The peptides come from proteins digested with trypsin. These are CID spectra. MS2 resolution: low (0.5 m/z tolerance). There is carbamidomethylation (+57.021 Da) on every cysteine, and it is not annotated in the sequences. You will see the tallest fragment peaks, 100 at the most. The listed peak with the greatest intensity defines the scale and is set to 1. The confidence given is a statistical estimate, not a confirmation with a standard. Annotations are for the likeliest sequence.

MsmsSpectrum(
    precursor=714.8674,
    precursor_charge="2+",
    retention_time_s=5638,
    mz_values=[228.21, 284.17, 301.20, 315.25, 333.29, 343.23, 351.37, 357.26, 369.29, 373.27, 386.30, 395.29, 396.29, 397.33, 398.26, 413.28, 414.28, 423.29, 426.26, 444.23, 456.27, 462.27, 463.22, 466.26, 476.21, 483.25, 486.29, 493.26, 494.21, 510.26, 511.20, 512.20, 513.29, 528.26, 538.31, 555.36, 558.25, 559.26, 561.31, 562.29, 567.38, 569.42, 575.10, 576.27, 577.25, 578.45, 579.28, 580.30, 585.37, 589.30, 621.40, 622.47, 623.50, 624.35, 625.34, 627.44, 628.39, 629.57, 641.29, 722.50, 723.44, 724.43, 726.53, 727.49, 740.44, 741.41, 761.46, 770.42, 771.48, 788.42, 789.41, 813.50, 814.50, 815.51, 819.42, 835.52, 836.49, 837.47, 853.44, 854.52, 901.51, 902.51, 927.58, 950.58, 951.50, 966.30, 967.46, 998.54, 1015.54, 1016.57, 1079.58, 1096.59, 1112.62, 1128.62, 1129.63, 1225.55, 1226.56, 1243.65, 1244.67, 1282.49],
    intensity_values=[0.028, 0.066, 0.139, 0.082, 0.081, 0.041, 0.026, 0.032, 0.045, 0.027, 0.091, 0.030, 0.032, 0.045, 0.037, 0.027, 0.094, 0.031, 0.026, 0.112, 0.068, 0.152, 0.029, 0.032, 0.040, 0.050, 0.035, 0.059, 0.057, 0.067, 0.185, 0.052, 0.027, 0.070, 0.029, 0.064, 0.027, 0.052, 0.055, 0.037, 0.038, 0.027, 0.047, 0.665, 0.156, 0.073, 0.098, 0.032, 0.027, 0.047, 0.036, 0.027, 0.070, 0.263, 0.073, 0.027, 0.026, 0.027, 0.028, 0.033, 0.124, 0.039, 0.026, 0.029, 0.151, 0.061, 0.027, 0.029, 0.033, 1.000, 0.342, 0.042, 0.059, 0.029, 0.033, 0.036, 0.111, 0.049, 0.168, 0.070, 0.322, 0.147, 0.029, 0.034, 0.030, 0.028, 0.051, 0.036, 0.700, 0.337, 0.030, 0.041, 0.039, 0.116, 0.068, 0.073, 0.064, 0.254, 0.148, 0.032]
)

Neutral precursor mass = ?
By the relation M = (m/z − 1.00728) × 2, M is 1427.720 Da.

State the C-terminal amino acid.
Lysine, K.

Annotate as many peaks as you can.
788.42  y(7)
1015.54  y(9)
576.27  y(5)
789.41  y(7) isotope
1016.57  y(9) isotope
901.51  y(8)
624.35  b(6)-NH3
1243.65  y(11)
511.20  b(5)-NH3
853.44  b(8)
577.25  y(5) isotope
462.27  y(4)
740.44  b(7)
1244.67  y(11) isotope
902.51  y(8) isotope
301.20  b(3)
723.44  b(7)-NH3
1128.62  y(10)
444.23  y(4)-H2O
836.49  b(8)-NH3
414.28  b(4)
315.25  y(3)-H2O
333.29  y(3)
625.34  b(6)-NH3 isotope
528.26  b(5)
854.52  b(8) isotope
1129.63  y(10) isotope
510.26  b(5)-H2O
284.17  b(3)-NH3
741.41  b(7) isotope
512.20  b(5)-NH3 isotope
559.26  y(5)-NH3
967.46  b(9)
837.47  b(8)-NH3 isotope
1096.59  b(10)
724.43  b(7)-NH3 isotope
835.52  b(8)-H2O
998.54  y(9)-NH3
950.58  b(9)-NH3
396.29  b(4)-H2O
1079.58  b(10)-NH3
463.22  y(4) isotope
770.42  y(7)-H2O
641.29  b(6)
558.25  y(5)-H2O

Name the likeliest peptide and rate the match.
GQDINLVLNEEGK (99%)